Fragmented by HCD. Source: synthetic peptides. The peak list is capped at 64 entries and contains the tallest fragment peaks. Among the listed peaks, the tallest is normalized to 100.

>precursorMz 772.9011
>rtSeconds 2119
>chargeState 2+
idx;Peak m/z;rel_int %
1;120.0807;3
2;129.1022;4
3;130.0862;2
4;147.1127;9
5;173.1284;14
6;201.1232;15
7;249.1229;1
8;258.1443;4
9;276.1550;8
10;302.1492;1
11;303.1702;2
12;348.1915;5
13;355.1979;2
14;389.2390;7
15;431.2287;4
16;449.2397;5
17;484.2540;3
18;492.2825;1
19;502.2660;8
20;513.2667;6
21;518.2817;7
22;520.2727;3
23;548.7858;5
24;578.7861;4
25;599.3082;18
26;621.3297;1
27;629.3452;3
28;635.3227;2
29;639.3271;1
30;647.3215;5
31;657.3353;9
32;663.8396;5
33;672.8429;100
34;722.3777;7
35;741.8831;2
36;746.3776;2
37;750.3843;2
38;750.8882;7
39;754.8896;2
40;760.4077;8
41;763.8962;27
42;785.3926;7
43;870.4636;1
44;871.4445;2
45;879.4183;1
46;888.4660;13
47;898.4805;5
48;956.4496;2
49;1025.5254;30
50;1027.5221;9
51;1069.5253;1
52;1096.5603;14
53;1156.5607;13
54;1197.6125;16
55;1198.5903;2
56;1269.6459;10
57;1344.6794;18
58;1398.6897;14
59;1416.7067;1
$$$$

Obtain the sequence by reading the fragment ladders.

At charge 2+, a precursor m/z of 772.9011 gives a neutral mass of 1543.788 Da.

y series from the C-terminal end, starting value H2O + H+ (19.018):
y1 147.1127: +128.0949 = K
y2 276.1550: +129.0423 = E
y3 389.2390: +113.0840 = L/I
y4 518.2817: +129.0427 = E
y5 647.3215: +129.0398 = E
y6 760.4077: +113.0862 = L/I
y7 888.4660: +128.0583 = Q
y8 1025.5254: +137.0594 = H
y9 1096.5603: +71.0349 = A
y10 1197.6125: +101.0522 = T
y11 1344.6794: +147.0669 = F
Taking the last y ion from MH+ leaves 200.12 = tentatively L/I + S, or T + V, order unknown

b ladder (N-terminus first), start = proton (1.007):
b2 201.1232: +200.1159 = tentatively L/I + S, or T + V, order unknown
b3 348.1915: +147.0683 = F
b4 449.2397: +101.0482 = T
b5 520.2727: +71.0330 = A
b6 657.3353: +137.0626 = H
b7 785.3926: +128.0573 = Q
b8 898.4805: +113.0879 = L/I
b9 1027.5221: +129.0416 = E
b10 1156.5607: +129.0386 = E
b11 1269.6459: +113.0852 = L/I
b12 1398.6897: +129.0438 = E
Last b ion to MH+ minus water: 128.09 = K

Combined: [gap 200.1159]FTAHQLEELEK. These steps give only the mass of each gap. Any L could be I.

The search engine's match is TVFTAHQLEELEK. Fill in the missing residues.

200.1159 Da is TV, whose residues add up to 200.116.
Calculated mass 1543.788 Da; observed 1543.788 Da.

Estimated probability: 99%
Interpreted peaks: immonium F 120.08; y1-H2O 129.10; y1-NH3 130.09; y1 147.11; a2 173.13; b2 201.12; int FT 249.12; y2-H2O 258.14; y2 276.16; b3 348.19; y3 389.24; b4-H2O 431.23; b4 449.24; a5 492.28; b5-H2O 502.27; y8^2 513.27; y4 518.28; b5 520.27; y9^2 548.79; b10^2 578.79; y10^2 599.31; b11^2 635.32; b6-H2O 639.33; y5 647.32; b6 657.34; y11-H2O^2 663.84; y11^2 672.84; y12^2 722.38; y6 760.41; p-H2O^2 763.90; b7 785.39; y7-H2O 870.46; y7-NH3 871.44; y7 888.47; b8 898.48; y8 1025.53; b9 1027.52; y9 1096.56; b10 1156.56; y10 1197.61; b11 1269.65; y11 1344.68; b12 1398.69